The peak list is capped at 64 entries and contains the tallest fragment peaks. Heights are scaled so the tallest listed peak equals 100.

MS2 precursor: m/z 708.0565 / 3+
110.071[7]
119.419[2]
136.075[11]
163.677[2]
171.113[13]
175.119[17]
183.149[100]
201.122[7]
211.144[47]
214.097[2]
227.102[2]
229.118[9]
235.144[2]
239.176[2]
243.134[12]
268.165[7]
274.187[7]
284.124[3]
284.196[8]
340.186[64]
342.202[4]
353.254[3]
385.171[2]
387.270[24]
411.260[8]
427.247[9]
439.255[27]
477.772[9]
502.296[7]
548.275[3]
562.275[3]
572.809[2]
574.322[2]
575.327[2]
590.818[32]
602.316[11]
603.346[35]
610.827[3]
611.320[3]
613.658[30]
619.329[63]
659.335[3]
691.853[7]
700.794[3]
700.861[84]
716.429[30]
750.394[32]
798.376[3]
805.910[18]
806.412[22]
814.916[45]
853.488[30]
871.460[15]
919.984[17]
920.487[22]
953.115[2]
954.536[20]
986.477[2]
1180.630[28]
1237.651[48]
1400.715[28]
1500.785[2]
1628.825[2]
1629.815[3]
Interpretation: LGLPIEVYGPETHITDIVR
Confidence: confident, 99%
Modified residues: none | Molecular formula: C97H156N24O29 | Calculated monoisotopic mass: 2121.1470 Da | Share of listed intensity explained: 95% | Bond coverage: 16 of 18 | Protein: ATP-citrate synthase (ATP-citrate (Pro-S-)-lyase) (NAMH_0713, B9L916) | Residues the ladder does not order: L1-G2, P10-E11
Annotated peaks: 175.119 [y1]; 274.187 [y2]; 387.270 [y3]; 502.296 [y4]; 603.346 [y5]; 716.429 [y6]; 853.488 [y7]; 427.247 [y7++]; 954.536 [y8]; 477.772 [y8++]; 1180.630 [y10]; 590.818 [y10++]; 1237.651 [y11]; 619.329 [y11++]; 1400.715 [y12]; 700.861 [y12++]; 750.394 [y13++]; 1628.825 [y14]; 814.916 [y14++]; 871.460 [y15++]; 919.984 [y16++]; 613.658 [y16+++]; 171.113 [b2]; 284.196 [b3]; 691.853 [y12-H2O++]; 805.910 [y14-H2O++]; 183.149 [internal LP-CO]; 201.122 [internal EV-CO]; 211.144 [internal LP]; 227.102 [internal PE]; 229.118 [internal EV]; 243.134 [internal IE]; 268.165 [internal GLP]; 284.124 [internal GPE]; 340.186 [internal PIE]; 342.202 [internal IEV]; 385.171 [internal GPET]; 439.255 [internal PIEV]; 602.316 [internal PIEVY]; 659.335 [internal PIEVYG]; 110.071 [imm(H)]; 136.075 [imm(Y)]; 806.412 [y14-H2O++ isotope]; 920.487 [y16++ isotope]; 1629.815 [y14 isotope]

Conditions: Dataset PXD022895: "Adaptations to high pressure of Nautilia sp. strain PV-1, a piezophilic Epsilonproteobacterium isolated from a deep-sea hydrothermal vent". Taxon: Nautilia sp. PV-1. Cells lysed in Laemmli buffer with sonication and urea, SDS-PAGE gel bands trypsin-digested, peptides desalted on a precolumn and separated on a 75 µm nano column; label-free spectral counting on Q Exactive HF with nanoelectrospray. Conditions of this sample: strain: PV-1; material: cells; genome: NZ_CP026530. Proteins were proteolysed with trypsin. Acquisition was done on Q Exactive HF.